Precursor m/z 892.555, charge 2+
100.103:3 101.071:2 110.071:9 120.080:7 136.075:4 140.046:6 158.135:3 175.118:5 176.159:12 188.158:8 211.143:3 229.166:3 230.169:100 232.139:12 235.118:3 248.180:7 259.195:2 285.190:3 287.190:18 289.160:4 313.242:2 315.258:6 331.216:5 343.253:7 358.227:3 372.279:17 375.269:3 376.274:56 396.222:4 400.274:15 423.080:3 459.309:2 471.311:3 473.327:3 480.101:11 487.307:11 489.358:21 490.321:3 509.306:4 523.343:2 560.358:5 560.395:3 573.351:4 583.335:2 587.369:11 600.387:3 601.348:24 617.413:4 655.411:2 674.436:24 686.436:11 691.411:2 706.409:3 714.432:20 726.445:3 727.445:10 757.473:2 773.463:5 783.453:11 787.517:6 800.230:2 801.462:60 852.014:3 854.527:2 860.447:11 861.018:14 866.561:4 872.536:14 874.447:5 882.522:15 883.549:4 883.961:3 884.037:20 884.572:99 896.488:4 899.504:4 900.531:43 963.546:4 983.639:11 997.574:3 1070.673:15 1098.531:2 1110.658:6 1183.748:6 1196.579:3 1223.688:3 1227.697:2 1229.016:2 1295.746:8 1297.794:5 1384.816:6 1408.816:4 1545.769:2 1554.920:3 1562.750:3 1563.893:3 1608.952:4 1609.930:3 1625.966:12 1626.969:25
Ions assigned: {"y1": 376.274, "y2": 489.358, "y3": 617.413, "y4": 674.436, "y5": 787.517, "y6": 884.572, "y7": 983.639, "y8": 1070.673, "y9": 1183.748, "y10": 1297.794, "y11": 1384.816, "b1": 287.190, "b2": 400.274, "b3": 487.307, "b4": 601.348, "b5": 714.432, "b6": 801.462, "b7": 900.531, "b8": 997.574, "b9": 1110.658, "b11": 1295.746, "b12": 1408.816, "y3-NH3": 600.387, "b4-H2O": 583.335, "b6-H2O": 783.453, "b7-H2O": 882.522, "a1": 259.195, "a2": 372.279, "a3": 459.309, "a4": 573.351, "a5": 686.436, "a6": 773.463, "a7": 872.536, "prec-H2O(2+)": 883.549, "prec-NH3(2+)": 884.037, "int. PL": 211.143, "int. PLGQ": 396.222, "int. PLGQL": 509.306, "imm. Q": 101.071, "whole tag": 230.169}
Match: [TMT6plex]-GISNLSVPLGQLK[TMT6plex]
ID confidence: confident, 99%
PTMs: a TMT 6/10/11-plex tag on the N-terminus and a TMT 6/10/11-plex tag on K13
Calculated monoisotopic mass: 1783.0973 Da
Share of listed intensity explained: 69%
Protein: Conserved oligomeric Golgi complex subunit 2 (NEMVEDRAFT_v1g83212, A7RJ10)
Location: 86-98
Organism: Nematostella vectensis
Order not shown by the fragments: none

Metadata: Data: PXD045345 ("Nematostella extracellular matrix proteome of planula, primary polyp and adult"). Source species: Nematostella vectensis. Experimental condition: material: decellularized mesoglea (extracellular matrix). The peptides result from digestion with trypsin. For these measurements the instrument was Q Exactive.